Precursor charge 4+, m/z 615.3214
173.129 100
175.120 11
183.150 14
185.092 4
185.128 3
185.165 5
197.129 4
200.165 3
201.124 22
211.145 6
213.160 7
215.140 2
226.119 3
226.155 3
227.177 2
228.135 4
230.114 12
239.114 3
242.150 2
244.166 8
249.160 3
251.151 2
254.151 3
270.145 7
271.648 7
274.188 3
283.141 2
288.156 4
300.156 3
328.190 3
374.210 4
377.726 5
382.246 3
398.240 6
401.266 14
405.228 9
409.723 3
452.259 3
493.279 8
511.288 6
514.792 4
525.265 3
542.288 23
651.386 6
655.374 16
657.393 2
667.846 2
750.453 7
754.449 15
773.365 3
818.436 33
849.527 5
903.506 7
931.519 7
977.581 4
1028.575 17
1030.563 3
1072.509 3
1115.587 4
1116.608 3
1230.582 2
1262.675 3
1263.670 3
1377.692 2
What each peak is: 175.120 y1 +R | 274.188 y2 +V | 405.228 y3 +M | 542.288 y4 +H | 271.648 y4++ | 655.374 y5 +I | 328.190 y5++ | 818.436 y6 +Y | 409.723 y6++ | 931.519 y7 +I | 1028.575 y8 +P | 514.792 y8++ | 1262.675 y10 +FS | 1377.692 y11 +D | 201.124 b2 +SL | 288.156 b3 +S | 525.265 y4-NH3 | 270.145 b3-H2O | 173.129 a2 | 183.150 internal PI-CO | 185.092 internal SP | 185.128 internal AL | 211.145 internal PI | 230.114 internal SAA | 239.114 internal TH | 251.151 internal IH | 300.156 internal ALD | 374.210 internal PIY | 1263.670 y10 13C
Best candidate: SLSAALDTHGKDFSPIYIHMVR (0.99)
Formula: C110H172N30O32S | Calculated monoisotopic mass: 2457.2475 Da | Error: +3.7 ppm | Intensity explained: 67% | Bond coverage: 12 of 21 | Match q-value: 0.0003 | Protein's organism: Nitrospira moscoviensis | Measured neutral mass: 2457.256 Da | Stretches of unproven order: S1-L2, A4-K11, F13-S14

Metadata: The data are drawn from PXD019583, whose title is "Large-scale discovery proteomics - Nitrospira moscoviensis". Species of origin: Nitrospira moscoviensis. Digestion enzyme: trypsin. The data come from Q Exactive.